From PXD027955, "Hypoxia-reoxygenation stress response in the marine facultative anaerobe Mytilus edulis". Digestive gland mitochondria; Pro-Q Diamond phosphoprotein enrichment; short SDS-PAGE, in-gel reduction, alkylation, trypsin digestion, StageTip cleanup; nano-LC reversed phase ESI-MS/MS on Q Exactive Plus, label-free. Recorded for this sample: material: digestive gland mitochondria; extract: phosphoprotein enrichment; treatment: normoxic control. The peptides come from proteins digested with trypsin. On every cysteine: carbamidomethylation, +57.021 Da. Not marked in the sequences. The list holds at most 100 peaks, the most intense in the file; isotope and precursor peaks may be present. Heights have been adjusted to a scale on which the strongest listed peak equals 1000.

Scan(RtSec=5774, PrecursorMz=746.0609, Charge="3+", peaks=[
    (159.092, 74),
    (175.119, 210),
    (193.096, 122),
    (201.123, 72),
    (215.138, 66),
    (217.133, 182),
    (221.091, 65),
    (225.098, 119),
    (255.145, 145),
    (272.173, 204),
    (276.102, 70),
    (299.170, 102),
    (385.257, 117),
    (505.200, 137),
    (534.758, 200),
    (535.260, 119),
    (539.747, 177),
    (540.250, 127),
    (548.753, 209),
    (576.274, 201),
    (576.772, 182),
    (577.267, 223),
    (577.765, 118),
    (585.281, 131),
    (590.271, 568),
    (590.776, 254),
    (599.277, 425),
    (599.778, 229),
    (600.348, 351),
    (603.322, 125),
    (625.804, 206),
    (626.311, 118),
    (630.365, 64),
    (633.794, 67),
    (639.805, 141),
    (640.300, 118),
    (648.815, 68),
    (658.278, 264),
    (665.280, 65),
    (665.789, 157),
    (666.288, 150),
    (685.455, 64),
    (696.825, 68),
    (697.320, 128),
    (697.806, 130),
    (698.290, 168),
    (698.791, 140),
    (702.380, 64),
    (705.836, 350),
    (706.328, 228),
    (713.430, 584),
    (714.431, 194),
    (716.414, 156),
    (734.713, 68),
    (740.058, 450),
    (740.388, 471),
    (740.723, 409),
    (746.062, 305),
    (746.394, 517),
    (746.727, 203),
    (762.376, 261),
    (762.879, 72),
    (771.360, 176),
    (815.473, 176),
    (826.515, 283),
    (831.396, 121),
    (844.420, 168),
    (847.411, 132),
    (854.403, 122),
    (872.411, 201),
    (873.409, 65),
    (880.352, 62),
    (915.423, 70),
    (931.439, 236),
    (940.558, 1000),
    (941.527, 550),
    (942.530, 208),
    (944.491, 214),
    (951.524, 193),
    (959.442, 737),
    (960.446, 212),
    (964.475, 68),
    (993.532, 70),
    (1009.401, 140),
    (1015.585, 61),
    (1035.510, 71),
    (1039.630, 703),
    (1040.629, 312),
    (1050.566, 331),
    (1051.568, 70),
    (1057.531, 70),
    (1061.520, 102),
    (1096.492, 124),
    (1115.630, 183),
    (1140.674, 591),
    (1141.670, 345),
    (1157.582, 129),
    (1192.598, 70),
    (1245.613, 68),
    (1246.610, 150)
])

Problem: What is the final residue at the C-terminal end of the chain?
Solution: Arginine (R).

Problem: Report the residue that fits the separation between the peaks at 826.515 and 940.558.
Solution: The gap amounts to 114.043; the matching residue is asparagine (N) at residue mass 114.043.

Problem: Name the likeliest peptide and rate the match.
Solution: DRQEELTSHTVNLLTNIPR
Certainty: almost certain

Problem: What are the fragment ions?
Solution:
940.56,y8+
959.44,b8+
1039.63,y9+
1140.67,y10+
713.43,y6+
590.27,b10-H2O++
746.39,precursor+++ isotope
740.39,precursor-H2O+++ isotope
740.06,precursor-H2O+++
599.28,b10++
740.72,precursor-H2O+++ 2nd isotope
600.35,y5+
705.84,b12++
1141.67,y10+ isotope
1040.63,y9+ isotope
746.06,precursor+++
826.52,y7+
658.28,b5+
762.38,b13++
590.78,b10-H2O++ isotope
599.78,b10++ isotope
960.45,b8+ isotope
175.12,y1+
548.75,b9++
272.17,y2+
746.73,precursor+++ 2nd isotope
872.41,b7+
714.43,y6+ isotope
539.75,b9-H2O++
771.36,b6+
844.42,a7+
255.15,y2-NH3+
639.81,b11-H2O++
697.32,b12-NH3++
540.25,b9-H2O++ isotope
1096.49,b9+
854.40,b7-H2O+
225.10,int SH
385.26,y3+
201.12,int TV
762.88,b13++ isotope
648.82,b11++
696.83,b12-H2O++
215.14,int LT
873.41,b7+ isotope
630.37,y11-H2O++

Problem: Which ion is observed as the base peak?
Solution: m/z 940.558 is identified as y8+, representing the last 8 residues (NLLTNIPR), charge 1+.

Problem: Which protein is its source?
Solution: Synembryn-A (MEDL_45768, A0A8S3TNJ0), residues 273 to 291.